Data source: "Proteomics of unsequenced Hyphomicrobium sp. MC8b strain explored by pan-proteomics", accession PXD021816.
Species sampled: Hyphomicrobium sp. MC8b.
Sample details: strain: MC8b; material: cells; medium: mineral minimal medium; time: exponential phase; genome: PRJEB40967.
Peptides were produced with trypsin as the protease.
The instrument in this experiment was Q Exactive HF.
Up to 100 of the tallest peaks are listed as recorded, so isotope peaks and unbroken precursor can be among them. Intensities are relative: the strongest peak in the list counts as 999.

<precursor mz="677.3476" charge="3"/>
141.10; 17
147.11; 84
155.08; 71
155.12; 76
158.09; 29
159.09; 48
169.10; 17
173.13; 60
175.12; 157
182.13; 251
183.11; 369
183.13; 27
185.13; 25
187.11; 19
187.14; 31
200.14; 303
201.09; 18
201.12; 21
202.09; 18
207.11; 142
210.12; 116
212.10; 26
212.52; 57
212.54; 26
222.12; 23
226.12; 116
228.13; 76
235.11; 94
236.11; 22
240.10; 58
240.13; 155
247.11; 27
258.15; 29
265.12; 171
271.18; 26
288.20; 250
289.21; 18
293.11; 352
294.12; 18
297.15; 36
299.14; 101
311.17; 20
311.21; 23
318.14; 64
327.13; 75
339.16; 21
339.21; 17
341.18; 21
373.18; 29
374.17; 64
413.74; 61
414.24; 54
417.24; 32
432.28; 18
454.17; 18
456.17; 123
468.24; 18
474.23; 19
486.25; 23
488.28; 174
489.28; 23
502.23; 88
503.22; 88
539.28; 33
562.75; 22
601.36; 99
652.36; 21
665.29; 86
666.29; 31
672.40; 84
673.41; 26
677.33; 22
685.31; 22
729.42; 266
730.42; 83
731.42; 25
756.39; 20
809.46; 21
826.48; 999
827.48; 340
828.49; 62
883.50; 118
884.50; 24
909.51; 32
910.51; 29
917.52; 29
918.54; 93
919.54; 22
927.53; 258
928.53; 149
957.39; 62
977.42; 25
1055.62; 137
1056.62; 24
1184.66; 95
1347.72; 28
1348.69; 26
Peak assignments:
* 175.12 = y1
* 288.20 = y2
* 417.24 = y3
* 488.28 = y4
* 601.36 = y5
* 672.40 = y6
* 729.42 = y7
* 826.48 = y8
* 413.74 = y8++
* 927.53 = y9
* 1055.62 = y10
* 1184.66 = y11
* 1347.72 = y12
* 228.13 = b2
* 158.09 = y1-NH3
* 271.18 = y2-NH3
* 809.46 = y8-NH3
* 909.51 = y9-H2O
* 210.12 = b2-H2O
* 373.18 = b3-H2O
* 374.17 = b3-NH3
* 502.23 = b4-H2O
* 503.22 = b4-NH3
* 665.29 = b5-H2O
* 957.39 = b7-H2O
* 200.14 = a2
* 155.08 = int. PG
* 185.13 = int. AL
* 201.09 = int. AE
* 226.12 = int. PGA
* 240.13 = int. EK-H2O
* 258.15 = int. EK
* 265.12 = int. YE-CO
* 293.11 = int. YE
* 299.14 = int. YY-CO
* 327.13 = int. YY
* 456.17 = int. YEY
* 539.28 = int. PGALAE
* 289.21 = y2 13C
* 294.12 = int. YE 13C
* 414.24 = y8++ 13C
* 666.29 = b5-H2O 13C
* 673.41 = y6 13C
* 730.42 = y7 13C
* 731.42 = y7 13C2
* 827.48 = y8 13C
* 828.49 = y8 13C2
* 910.51 = y9-H2O 13C
* 928.53 = y9 13C
* 1056.62 = y10 13C
Candidate: QVYEYYEKTPGALAELR
Assignment confidence: confident
Chemical formula: C93H140N22O29 | Matched intensity: 72%